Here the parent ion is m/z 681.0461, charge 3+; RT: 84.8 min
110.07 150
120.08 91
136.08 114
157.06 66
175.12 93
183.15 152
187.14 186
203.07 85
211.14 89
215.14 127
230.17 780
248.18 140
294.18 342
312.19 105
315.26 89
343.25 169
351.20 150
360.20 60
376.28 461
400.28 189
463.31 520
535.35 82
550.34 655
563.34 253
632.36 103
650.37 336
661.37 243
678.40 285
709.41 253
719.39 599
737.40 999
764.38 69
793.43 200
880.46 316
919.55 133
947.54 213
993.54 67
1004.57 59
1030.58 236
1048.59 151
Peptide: [+229.1629]-IGYSSPLTLSDQSSK[+229.1629]
Est. probability: 0.99
Monoisotopic mass: 2040.1145 Da | Error: +1.0 ppm | Intensity explained: 91% | Bonds covered: 13 of 14 | Protein match: Long-chain-fatty-acid--CoA ligase 4 (ACSL4, O60488) | Protein positions: 340-354 | Taxon: Homo sapiens
Ions assigned: 136.08 immonium Y, 183.15 PL-28 internal, 187.14 LT-28 internal, 203.07 SD internal, 211.14 PL internal, 215.14 LT internal, 230.17 tag ion, 294.18 PLT-18 internal, 312.19 PLT internal, 315.26 a1, 343.25 b1, 376.28 y1, 400.28 b2, 463.31 y2, 535.35 a3, 550.34 y3, 563.34 b3, 632.36 b4-18, 650.37 b4, 661.37 y4-17, 678.40 y4, 709.41 a5, 719.39 b5-18, 737.40 b5, 793.43 y5, 880.46 y6, 919.55 a7, 947.54 b7, 993.54 y7, 1030.58 b8-18, 1048.59 b8

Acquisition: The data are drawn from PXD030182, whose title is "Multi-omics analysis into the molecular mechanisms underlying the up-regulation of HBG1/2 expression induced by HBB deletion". Biological source: Homo sapiens. FASP trypsin digestion, 6-plex TMT labelling, HPLC peptide fractionation, TiO2 phosphopeptide enrichment; nano-LC (EASY-nLC 1000) C18 gradient with formic acid/acetonitrile, Orbitrap Exploris 480, DDA top-15 HCD. Sample conditions: strain: HUDEP2; material: cells; mixed conditions: wild type and HBB knockout. The protease used was trypsin. Fragmentation | HCD.